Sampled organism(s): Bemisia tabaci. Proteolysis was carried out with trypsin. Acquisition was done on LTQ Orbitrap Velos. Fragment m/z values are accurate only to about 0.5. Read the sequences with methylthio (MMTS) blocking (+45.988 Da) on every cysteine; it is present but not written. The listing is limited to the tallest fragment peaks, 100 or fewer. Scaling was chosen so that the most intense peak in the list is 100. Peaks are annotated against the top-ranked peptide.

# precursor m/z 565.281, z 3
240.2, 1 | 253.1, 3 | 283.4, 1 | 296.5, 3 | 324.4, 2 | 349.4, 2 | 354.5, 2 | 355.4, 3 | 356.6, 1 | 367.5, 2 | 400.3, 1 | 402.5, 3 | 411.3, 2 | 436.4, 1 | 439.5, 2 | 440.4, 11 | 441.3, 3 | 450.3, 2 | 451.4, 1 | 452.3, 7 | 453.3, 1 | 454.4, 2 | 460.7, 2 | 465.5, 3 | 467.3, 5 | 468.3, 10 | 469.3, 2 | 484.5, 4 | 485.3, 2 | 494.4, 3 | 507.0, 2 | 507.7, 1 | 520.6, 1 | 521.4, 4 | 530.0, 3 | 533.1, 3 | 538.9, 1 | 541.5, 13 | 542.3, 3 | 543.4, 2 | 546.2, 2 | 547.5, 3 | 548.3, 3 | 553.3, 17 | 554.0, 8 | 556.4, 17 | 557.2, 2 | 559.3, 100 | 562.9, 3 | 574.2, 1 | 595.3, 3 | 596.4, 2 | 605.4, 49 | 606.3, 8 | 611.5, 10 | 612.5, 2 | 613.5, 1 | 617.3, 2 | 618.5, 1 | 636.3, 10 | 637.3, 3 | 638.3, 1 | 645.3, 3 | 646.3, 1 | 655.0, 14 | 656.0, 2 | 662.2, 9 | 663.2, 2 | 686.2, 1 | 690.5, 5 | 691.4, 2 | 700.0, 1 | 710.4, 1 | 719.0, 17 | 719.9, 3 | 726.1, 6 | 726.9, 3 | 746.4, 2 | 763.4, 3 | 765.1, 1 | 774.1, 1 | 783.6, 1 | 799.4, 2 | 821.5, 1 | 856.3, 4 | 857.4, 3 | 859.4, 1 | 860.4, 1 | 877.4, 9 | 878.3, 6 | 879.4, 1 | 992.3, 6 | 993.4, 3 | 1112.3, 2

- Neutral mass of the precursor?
  The m/z less the proton mass (1.00728), all multiplied by 3, is 1692.821 Da.

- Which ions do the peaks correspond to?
  y3 452.3, y5 636.3, y7 856.3, y9(2+) 541.5, y10(2+) 605.4, y11(2+) 662.2, y12(2+) 719.0, b9(2+) 530.0, b4-18 467.3, b4-17 468.3, b5-18 595.3, b8-18 877.4, b10-18(2+) 556.4, p-18(3+) 559.3, y3+i 453.3, b4-17+i 469.3, y5+i 637.3, y7+i 857.4, b8-18+i 878.3

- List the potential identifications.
  QENIKPQGYAIQCR (confidence 90%)